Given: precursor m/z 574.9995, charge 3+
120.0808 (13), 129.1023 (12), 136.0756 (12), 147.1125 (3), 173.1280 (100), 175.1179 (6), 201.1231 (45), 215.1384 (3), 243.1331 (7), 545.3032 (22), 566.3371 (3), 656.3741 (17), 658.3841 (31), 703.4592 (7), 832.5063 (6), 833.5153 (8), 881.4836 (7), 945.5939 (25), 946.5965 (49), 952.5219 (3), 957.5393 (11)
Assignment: RIPQATVDALLEQLR - 99%
Mods: none | Molecular formula: C75H131N23O23 | Theoretical neutral mass: 1721.9788 Da | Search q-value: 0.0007 | Protein: 6,7-dihydropteridine reductase (nfnB, Q88K59) | Position in protein: 21-35
Fragment matches:
175.1179 y1
545.3032 y4
658.3841 y5
957.5393 y8
566.3371 b5
881.4836 b8
952.5219 b9

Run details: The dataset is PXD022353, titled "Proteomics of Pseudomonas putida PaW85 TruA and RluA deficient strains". The sample was taken from Pseudomonas putida KT2440. Sample details: strain: PaW85 (KT2440 isogenic); material: whole cells; genotype: wild type; medium: M9 glucose + casamino acids; time: mid-log phase. Enzyme: trypsin. Which instrument? LTQ Orbitrap XL.